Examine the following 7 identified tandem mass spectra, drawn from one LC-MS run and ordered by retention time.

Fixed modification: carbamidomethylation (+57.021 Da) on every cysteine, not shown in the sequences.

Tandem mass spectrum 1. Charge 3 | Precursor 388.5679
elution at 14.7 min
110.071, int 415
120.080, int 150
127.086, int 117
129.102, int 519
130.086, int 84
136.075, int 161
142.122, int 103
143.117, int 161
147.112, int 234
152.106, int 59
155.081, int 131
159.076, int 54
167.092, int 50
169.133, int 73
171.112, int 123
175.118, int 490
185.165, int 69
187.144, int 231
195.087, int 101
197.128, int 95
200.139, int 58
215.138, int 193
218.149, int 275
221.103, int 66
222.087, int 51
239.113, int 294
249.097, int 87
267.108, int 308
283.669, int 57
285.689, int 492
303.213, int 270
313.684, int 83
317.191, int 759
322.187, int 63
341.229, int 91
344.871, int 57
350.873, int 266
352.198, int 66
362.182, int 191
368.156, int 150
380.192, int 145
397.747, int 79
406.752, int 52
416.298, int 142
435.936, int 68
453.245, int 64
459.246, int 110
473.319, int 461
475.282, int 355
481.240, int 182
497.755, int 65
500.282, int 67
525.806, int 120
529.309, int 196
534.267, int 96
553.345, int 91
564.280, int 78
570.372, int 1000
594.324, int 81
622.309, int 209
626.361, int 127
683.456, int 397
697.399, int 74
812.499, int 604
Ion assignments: y1 (175.12) | y2 (303.21) | y3 (416.30) | y4 (473.32) | y5 (570.37) | y5²⁺ (285.69) | y6 (683.46) | y7 (812.50) | y7²⁺ (406.75) | y8²⁺ (475.28) | y8³⁺ (317.19) | y9²⁺ (525.81) | y9³⁺ (350.87) | b2 (215.14) | b3 (352.20) | b4 (481.24) | b5 (594.32) | y3-NH3²⁺ (200.14) | y5-NH3 (553.35) | y7-H2O²⁺ (397.75) | b2-H2O (197.13) | a2 (187.14) | a4 (453.25) | internal PG-CO (127.09) | internal GI-CO (143.12) | internal PG (155.08) | internal GI (171.11) | internal TH-H2O (221.10) | internal TH (239.11) | internal HE-H2O (249.10) | internal HE (267.11) | internal HEL-H2O (362.18) | internal THE (368.16) | internal HEL (380.19) | imm. H (110.07)
Hits:
1) LTHELPGIKR	secure
Precursor error: -0.3 ppm
Cleavages seen: 9 of 9
Protein match: Deoxynucleotidyltransferase terminal-interacting protein 1 (DNTTIP1, Q9H147)
Location: 139-148
Taxon: Homo sapiens

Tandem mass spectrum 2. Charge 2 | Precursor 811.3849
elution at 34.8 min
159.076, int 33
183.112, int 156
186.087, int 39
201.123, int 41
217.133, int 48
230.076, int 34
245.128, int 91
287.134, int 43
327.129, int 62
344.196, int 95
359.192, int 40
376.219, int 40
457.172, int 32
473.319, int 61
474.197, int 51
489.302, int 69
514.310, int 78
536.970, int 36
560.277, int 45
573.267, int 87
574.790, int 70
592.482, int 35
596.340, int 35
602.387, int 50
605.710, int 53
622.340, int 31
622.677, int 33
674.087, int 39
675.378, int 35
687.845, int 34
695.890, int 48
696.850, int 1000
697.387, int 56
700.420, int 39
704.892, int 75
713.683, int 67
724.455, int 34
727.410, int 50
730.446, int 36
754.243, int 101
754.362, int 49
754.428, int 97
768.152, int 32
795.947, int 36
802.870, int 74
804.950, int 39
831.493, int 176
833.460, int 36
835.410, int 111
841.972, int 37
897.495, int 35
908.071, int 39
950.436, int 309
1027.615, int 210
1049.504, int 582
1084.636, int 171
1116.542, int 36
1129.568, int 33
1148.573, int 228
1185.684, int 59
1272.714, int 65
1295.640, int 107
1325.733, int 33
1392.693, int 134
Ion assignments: y4 (473.32) | y6 (675.38) | y7 (835.41) | y8 (950.44) | y9 (1049.50) | y10 (1148.57) | y10²⁺ (574.79) | y11 (1295.64) | y12 (1392.69) | y12²⁺ (696.85) | y13²⁺ (754.36) | b2 (230.08) | b3 (327.13) | b4 (474.20) | b5 (573.27) | y12-H2O²⁺ (687.85) | b4-NH3 (457.17) | precursor-NH3²⁺ (802.87) | internal PF-CO (217.13) | internal PF (245.13) | internal PFV (344.20)
Hits:
1) NDPFVVDCSDKLGR	secure
Precursor error: -0.8 ppm
Cleavages seen: 9 of 13
Protein match: AT-rich interactive domain-containing protein 1A (ARID1A, O14497)
Location: 1820-1833
Taxon: Homo sapiens

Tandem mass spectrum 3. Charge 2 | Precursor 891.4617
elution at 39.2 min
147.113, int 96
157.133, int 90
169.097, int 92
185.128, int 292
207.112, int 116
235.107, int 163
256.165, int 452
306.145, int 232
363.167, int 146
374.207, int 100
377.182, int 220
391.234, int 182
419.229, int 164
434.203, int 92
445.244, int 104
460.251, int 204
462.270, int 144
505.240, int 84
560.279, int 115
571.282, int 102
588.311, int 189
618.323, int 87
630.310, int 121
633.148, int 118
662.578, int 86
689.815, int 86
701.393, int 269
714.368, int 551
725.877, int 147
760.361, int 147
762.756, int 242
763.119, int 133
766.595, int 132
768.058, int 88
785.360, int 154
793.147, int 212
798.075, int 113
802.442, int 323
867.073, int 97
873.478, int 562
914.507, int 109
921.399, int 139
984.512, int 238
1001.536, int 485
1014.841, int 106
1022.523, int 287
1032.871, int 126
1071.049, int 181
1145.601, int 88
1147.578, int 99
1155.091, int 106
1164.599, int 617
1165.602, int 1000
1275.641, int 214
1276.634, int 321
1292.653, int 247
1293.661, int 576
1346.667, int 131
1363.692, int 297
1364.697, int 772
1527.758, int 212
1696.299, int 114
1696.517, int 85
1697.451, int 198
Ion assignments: y1 (147.11) | y4 (460.25) | y5 (588.31) | y6 (701.39) | y7 (802.44) | y8 (873.48) | y9 (1001.54) | y10 (1164.60) | y11 (1292.65) | y12 (1363.69) | b2 (185.13) | b3 (256.17) | b4 (419.23) | b6 (618.32) | y5-NH3 (571.28) | y9-NH3 (984.51) | y10-NH3 (1147.58) | y11-NH3 (1275.64) | y12-NH3 (1346.67) | a2 (157.13) | a4 (391.23) | internal AAY (306.15) | internal YAQ (363.17) | internal AAYA (377.18) | internal AYAQ (434.20) | y11-NH3 isotope (1276.63)
Hits:
1) LAAYAQYQATLQNQAK	secure
Precursor error: -1.1 ppm
Cleavages seen: 12 of 15
Protein match: MBT domain-containing protein 1 (MBTD1, Q05BQ5)
Location: 116-131
Taxon: Homo sapiens

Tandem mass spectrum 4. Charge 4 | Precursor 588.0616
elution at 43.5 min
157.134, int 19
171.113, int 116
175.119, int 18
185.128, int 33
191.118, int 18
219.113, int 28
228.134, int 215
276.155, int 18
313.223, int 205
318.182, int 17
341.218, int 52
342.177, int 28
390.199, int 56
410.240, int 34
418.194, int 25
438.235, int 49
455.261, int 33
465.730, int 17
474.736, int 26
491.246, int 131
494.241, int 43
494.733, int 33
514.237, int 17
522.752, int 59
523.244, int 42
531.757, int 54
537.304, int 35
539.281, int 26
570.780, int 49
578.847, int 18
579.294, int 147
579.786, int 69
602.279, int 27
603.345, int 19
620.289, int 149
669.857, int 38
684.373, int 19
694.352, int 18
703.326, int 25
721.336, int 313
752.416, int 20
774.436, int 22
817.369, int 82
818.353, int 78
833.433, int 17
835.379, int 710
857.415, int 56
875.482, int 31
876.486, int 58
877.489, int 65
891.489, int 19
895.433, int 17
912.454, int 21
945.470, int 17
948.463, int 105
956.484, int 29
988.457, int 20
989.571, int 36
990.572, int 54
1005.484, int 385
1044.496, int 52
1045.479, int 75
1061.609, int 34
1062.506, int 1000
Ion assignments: y3 (438.24) | y4 (537.30) | y5 (684.37) | y7 (912.45) | b12²⁺ (669.86) | b15²⁺ (833.43) | y7-NH3 (895.43)
Hits:
1) KPPFEKPSIEQGVNNFVQYK	probable
Precursor error: +0.3 ppm
Cleavages seen: 5 of 19
Protein match: Histone acetyltransferase KAT2B (KAT2B, Q92831)
Location: 213-232
Taxon: Homo sapiens

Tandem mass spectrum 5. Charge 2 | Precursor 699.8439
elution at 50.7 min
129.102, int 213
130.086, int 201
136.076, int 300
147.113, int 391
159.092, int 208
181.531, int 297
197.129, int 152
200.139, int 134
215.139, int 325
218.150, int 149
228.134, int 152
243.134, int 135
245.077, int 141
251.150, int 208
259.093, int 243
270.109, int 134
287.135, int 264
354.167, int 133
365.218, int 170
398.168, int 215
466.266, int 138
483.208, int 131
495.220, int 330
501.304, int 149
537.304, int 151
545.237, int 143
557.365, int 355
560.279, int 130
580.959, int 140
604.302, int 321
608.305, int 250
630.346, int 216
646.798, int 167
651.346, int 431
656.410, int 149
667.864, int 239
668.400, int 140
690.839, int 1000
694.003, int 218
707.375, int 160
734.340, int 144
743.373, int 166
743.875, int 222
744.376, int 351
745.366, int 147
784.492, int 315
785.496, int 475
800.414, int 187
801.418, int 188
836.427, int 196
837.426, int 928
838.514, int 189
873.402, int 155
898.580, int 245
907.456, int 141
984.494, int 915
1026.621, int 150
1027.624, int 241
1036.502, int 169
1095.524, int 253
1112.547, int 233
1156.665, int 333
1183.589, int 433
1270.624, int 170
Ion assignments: y1 (147.11) | y2 (218.15) | y3 (365.22) | y4 (466.27) | y5 (537.30) | y6 (651.35) | y7 (837.43) | y8 (984.49) | y9 (1112.55) | y10 (1183.59) | y11 (1270.62) | b3 (287.14) | y1-H2O (129.10) | y1-NH3 (130.09) | y2-H2O (200.14) | y9-NH3 (1095.52) | b3-NH3 (270.11) | b4-NH3 (398.17) | b5-NH3 (545.24) | precursor-H2O²⁺ (690.84) | imm. W (159.09)
Hits:
1) QSAQFWNATFAK	secure
Precursor error: +0.3 ppm
Cleavages seen: 11 of 11
Protein match: Telomere-associated protein RIF1 (RIF1, Q5UIP0)
Location: 930-941
Taxon: Homo sapiens

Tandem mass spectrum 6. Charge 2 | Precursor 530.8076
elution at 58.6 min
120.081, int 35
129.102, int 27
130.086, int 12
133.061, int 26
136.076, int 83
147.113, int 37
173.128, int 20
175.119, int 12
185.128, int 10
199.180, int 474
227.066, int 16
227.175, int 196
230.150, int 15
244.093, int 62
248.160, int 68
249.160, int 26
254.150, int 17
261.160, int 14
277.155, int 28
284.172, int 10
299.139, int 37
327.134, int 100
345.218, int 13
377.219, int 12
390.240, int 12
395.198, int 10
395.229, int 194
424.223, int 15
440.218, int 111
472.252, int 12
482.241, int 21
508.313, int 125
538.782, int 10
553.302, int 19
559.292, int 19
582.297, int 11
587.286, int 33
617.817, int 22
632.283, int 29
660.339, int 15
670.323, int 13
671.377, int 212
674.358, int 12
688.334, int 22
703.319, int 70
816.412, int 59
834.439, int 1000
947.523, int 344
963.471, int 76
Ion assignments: y1 (147.11) | y2 (248.16) | y3 (395.23) | y4 (508.31) | y5 (671.38) | y6 (834.44) | y7 (947.52) | b2 (227.18) | b3 (390.24) | b4 (553.30) | y1-H2O (129.10) | y1-NH3 (130.09) | y2-H2O (230.15) | y3-H2O (377.22) | a2 (199.18) | internal LY-CO (249.16) | internal IF (261.16) | internal LY (277.16) | internal YY-CO (299.14) | internal YY (327.13) | internal YIF (424.22) | internal LYY (440.22) | internal YYIF (587.29) | imm. F (120.08) | imm. Y (136.08)
Hits:
1) ILYYIFTK	secure
Precursor error: +0.2 ppm
Cleavages seen: 7 of 7
Protein match: Leukocyte receptor cluster member 8 (LENG8, Q96PV6)
Location: 667-674
Taxon: Homo sapiens

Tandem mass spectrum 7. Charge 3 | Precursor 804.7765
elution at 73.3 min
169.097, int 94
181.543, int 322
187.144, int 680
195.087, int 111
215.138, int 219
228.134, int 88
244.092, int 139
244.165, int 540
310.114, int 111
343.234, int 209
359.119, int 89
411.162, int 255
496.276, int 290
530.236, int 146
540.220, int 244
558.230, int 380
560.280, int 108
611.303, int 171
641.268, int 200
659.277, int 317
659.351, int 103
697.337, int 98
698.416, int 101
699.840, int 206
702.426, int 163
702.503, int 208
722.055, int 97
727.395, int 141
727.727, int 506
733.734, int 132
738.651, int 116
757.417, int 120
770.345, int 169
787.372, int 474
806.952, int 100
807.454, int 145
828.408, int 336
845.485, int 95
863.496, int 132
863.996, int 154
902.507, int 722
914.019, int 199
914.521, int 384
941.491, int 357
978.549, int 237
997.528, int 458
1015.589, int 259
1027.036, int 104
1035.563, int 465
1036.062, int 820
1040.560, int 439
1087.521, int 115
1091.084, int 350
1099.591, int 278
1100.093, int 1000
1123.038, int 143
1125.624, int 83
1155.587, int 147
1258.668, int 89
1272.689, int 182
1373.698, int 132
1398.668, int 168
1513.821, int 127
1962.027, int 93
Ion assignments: y9 (997.53) | y10 (1125.62) | y11 (1272.69) | y13 (1513.82) | y13²⁺ (757.42) | y14²⁺ (806.95) | y15²⁺ (863.50) | y16²⁺ (914.02) | y18²⁺ (1035.56) | y19²⁺ (1099.59) | b2 (215.14) | y19-NH3²⁺ (1091.08) | a2 (187.14) | y14²⁺ isotope (807.45) | y15²⁺ isotope (864.00) | y16²⁺ isotope (914.52) | y18²⁺ isotope (1036.06)
Hits:
1) TLQDQTLVQIFKPLTHSLSDK	secure
Precursor error: +0.7 ppm
Cleavages seen: 9 of 20
Protein match: PHD finger protein 3 (PHF3, Q92576)
Location: 579-599
Taxon: Homo sapiens
Probably mixed in: KVEDVQELVDNELGFQQVVPK, charge 3, m/z 805.09; its peaks: y2 (244.17) | y3 (343.23) | y6 (698.42) | b7 (828.41) | y7 (845.49) | y8 (902.51) | b8 (941.49) | y9 (1015.59) | b9 (1040.56) | b10 (1155.59) | y11 (1258.67) | y12 (1373.70) | b12 (1398.67)

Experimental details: The sample analysed here came from Homo sapiens. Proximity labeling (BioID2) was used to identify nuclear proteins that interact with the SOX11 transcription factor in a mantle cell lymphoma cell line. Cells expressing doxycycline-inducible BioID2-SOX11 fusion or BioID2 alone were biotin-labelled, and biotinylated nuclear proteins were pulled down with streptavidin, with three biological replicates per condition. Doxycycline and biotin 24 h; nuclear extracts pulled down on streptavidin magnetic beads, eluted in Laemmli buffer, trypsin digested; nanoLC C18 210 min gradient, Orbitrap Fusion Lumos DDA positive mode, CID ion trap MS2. Sample conditions: strain: JVM2; material: nuclear protein extract; genotype: BioID2-SOX11 fusion; treatment: doxycycline 0.1 ug/mL and biotin 50 uM; time: 24 h; extract: streptavidin pull-down of biotinylated proteins. Proteins were cut into peptides with trypsin. Fragment spectra were generated by HCD and measured on Orbitrap Fusion Lumos.